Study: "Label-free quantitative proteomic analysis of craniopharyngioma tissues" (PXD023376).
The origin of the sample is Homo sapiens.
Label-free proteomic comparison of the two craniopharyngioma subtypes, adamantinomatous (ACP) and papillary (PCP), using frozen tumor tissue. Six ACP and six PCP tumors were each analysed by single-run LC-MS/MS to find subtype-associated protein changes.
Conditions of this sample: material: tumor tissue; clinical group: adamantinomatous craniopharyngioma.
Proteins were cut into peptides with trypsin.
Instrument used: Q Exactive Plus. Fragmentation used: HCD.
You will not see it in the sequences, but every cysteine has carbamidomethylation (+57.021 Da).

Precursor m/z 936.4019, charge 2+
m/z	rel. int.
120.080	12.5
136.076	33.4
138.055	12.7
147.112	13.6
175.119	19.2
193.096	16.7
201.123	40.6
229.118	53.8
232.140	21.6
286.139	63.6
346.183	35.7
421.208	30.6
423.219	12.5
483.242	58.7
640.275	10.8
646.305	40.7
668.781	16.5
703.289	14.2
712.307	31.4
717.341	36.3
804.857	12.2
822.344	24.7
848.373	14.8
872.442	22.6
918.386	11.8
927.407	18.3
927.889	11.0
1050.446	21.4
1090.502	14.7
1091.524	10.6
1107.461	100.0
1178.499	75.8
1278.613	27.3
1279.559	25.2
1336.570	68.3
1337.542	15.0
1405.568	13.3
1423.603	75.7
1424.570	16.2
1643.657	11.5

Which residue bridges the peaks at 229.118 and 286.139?
That is a gap of 57.021, so it matches glycine (G) (residue mass 57.021).

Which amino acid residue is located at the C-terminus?
That is arginine (R).

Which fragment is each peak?
y1 at 175.119, y2 at 232.140, y3 at 346.183, y4 at 483.242, y5 at 646.305, y6 at 717.341, y7 at 848.373, y9 at 1050.446, y10 at 1107.461, y11 at 1178.499, y12 at 1279.559, y12(2+) at 640.275, y13 at 1336.570, y13(2+) at 668.781, y14 at 1423.603, y14(2+) at 712.307, y16(2+) at 822.344, b2 at 229.118, b3 at 286.139, y8-NH3 at 918.386, a2 at 201.123, precursor-H2O(2+) at 927.407, precursor-NH3(2+) at 927.889, Y immonium at 136.076

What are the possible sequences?
VEGYSGTAGDSMAYHNGR
Confidence in the match: 99%

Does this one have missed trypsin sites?
No, none.